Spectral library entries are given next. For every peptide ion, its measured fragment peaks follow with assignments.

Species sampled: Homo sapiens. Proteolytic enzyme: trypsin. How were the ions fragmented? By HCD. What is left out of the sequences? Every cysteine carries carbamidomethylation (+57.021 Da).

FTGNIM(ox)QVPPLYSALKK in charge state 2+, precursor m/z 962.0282
(1016.619,100) "y9+"
(870.512,25)
(742.418,18)
(375.170,14) "int(NIM(ox))"
(129.103,11) "y1-H2O+"
(488.252,10)
(629.334,9) "int(PPLYSA)"
(308.198,9) "int(PPL)"
(1115.690,9) "y10+"
(898.479,9)
(471.266,9) "int(PPLY)"
(714.427,8)
(888.522,8)
(998.607,8) "y9-H2O+"
(276.103,8) "int(M(ox)Q)"
(420.191,7) "b4+"
(273.121,7) "int(TGN)"
(533.279,7) "b5+"
(249.124,7) "b2+"
(221.130,7) "a2+"
(546.364,7) "y5+"
(120.082,7) "imm F"
(176.108,6)
(1226.734,6) "y11-NH3+"
(709.431,6) "y6+"
(743.434,6) "y13-H2O++"
(505.281,6) "a5+"
(919.565,5) "y8+"
(516.251,5) "b5-NH3+"
(890.413,5) "b8-NH3+"
(826.416,5)
(558.294,5) "int(PPLYS)"
(1327.785,5)
(1326.778,5)
(599.284,4)
(459.334,4) "y4+"
(907.441,4) "b8+"
(999.624,4)
(540.284,4)
(275.209,4) "y2+"
(403.164,4) "b4-NH3+"
(515.263,4) "b5-H2O+"
(843.438,4) "b8-CH4SO+"
(611.322,4)
(389.187,3) "int(IM(ox)Q)"
(715.421,3)
(136.076,3) "imm Y"
(261.128,3) "int(IM(ox))"
(285.158,3) "int(GNI)"
(616.315,3) "b6-CH4SO+"
(1391.786,3) "y12+ isotope"
(1390.790,3) "y12+"
(180.103,3)
(889.539,3)
(242.187,3) "int(LK)"
(808.381,3) "b7+"
(386.205,3) "int(TGNI)"
(231.114,3) "b2-H2O+"
(724.400,3)
(443.271,3)
(470.242,3)
(183.150,3)
(172.073,3) "int(GN)"
(288.136,3) "b3-H2O+"
Certainty: 99%